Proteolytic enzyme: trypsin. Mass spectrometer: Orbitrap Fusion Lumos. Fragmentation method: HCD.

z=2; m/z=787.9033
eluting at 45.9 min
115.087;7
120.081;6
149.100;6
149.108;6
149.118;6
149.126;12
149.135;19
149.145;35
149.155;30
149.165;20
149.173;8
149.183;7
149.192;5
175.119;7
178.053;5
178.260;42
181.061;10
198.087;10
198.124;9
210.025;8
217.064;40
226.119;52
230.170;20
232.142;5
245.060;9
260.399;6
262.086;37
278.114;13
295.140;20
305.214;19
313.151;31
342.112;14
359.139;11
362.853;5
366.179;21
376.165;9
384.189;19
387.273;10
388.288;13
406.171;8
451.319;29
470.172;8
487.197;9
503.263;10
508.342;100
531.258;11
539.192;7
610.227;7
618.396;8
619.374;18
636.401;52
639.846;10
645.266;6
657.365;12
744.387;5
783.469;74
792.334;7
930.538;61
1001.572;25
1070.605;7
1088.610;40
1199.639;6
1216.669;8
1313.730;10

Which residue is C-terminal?
K, lysine.

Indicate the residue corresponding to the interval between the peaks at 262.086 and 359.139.
Delta = 97.053; match: proline (P) (residue mass 97.053).

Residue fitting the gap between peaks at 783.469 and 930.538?
The match is phenylalanine (F): gap 147.069, residue mass 147.068.

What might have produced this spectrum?
M(+15.99)NPQSAFFQGK(+304.21) (prob. 0.99)

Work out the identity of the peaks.
120.081 (immonium F), 198.087 (b2-CH4SO), 198.124 (internal PQ-CO), 226.119 (internal PQ), 245.060 (b2-NH3), 262.086 (b2), 295.140 (b3-CH4SO), 305.214 (tag ion), 313.151 (internal PQS), 342.112 (b3-NH3), 359.139 (b3), 366.179 (internal AFF), 384.189 (internal PQSA), 451.319 (y1), 470.172 (b4-NH3), 487.197 (b4), 508.342 (y2), 531.258 (internal PQSAF), 619.374 (y3-NH3), 636.401 (y3), 645.266 (b6), 657.365 (y9²⁺), 783.469 (y4), 792.334 (b7), 930.538 (y5), 1001.572 (y6), 1070.605 (y7-H2O), 1088.610 (y7), 1199.639 (y8-NH3), 1216.669 (y8), 1313.730 (y9)

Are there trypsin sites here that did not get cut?
No missed cleavages.